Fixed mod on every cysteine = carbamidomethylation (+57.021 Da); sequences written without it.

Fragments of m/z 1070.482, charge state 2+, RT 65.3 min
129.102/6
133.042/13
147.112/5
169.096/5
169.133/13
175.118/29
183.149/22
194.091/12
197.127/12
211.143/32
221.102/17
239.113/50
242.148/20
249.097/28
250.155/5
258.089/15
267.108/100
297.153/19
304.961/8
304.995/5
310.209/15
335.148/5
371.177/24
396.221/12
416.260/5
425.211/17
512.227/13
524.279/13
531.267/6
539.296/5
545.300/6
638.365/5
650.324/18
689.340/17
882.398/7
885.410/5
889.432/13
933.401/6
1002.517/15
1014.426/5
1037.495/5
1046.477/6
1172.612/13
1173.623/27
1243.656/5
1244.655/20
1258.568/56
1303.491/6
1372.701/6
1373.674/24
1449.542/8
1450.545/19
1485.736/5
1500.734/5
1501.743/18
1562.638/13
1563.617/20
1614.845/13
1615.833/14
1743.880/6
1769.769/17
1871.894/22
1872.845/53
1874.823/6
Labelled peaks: {"133.042": "immonium C(cam)", "175.118": "y1+", "183.149": "a2+", "211.143": "b2+", "335.148": "y2+", "371.177": "b3+", "531.267": "y4+", "689.340": "y6+", "882.398": "b8+", "885.410": "y16++", "933.401": "y8+", "1046.477": "y9+", "1258.568": "y11+", "1769.769": "y16+"}
Candidates, best first:
1) LPCPEGLDPDIEDASPVCR: very strong, 99%
Calculated mass: 2138.9613 Da; Intensity explained: 24%; Bond coverage: 9 of 18; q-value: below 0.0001; Protein: Dual E2 ubiquitin-conjugating enzyme/E3 ubiquitin-protein ligase BIRC6 (Birc6, O88738); Residues: 4836-4854; Species: Mus musculus; Measured neutral mass: 2138.949 Da; Residues the ladder does not order: L1-P2, P4-D8, P9-D10, E12-D13, A14-S15, P16-V17
Probable co-eluting peptide: VPAQQLQEAGILSQEELQR (2+), giving b2+ 197.127, b4+ 396.221, y3+ 416.260, b5+ 524.279, y4+ 545.300, y7+ 889.432, y8+ 1002.517, y11+ 1243.656, y12+ 1372.701

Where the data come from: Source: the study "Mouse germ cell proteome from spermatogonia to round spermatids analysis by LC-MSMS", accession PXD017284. This sample is of Mus musculus origin. Sample conditions: material: male germ cells; fraction: fraction 1. Proteins were proteolysed with trypsin. Instrument: Q Exactive HF; fragmentation: HCD.